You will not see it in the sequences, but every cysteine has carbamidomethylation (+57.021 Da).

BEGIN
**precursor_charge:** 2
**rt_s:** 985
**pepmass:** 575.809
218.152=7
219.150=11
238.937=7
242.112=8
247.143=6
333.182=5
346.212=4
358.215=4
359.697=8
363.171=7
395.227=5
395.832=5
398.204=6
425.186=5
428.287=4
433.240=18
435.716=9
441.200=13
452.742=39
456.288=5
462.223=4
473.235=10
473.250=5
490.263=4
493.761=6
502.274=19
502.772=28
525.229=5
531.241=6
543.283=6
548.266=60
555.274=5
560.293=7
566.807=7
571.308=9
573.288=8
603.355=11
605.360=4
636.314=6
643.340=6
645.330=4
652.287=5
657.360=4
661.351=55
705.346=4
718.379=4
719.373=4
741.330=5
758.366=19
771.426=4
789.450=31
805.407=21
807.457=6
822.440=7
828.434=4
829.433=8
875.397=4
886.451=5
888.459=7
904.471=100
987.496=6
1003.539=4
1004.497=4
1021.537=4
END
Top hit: FVDKIDSQAK
Confidence: 0.99
Other possibilities: n/a
Elemental formula: C51H83N13O17 | Theoretical neutral mass: 1149.6030 Da | Intensity explained: 65% | Backbone bonds with an ion: 9 of 9 | Protein: Membrane fusion protein, cobalt-zinc-cadmium efflux system (SAMN05444388_104239, A0A1M5MPP1) | Order not fixed by the main ion series: none
Peak assignments: y2 (218.152), y3 (346.212), y4 (433.240), y5 (548.266), y6 (661.351), y7 (789.450), y7^2 (395.227), y8 (904.471), y8^2 (452.742), y9 (1003.539), y9^2 (502.274), b2 (247.143), b4 (490.263), b5 (603.355), b6 (718.379), b6^2 (359.697), b7 (805.407), b9 (1004.497), y5-17 (531.241), y6-18 (643.340), y7-18 (771.426), y8-18 (886.451), y9-17^2 (493.761), b4-17 (473.235), b9-17 (987.496), a2 (219.150), parent-18^2 (566.807)

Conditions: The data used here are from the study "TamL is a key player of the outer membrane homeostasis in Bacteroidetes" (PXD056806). Derived from Flavobacterium johnsoniae. The protein sample was treated with trypsin for digestion. These spectra were measured on timsTOF Pro.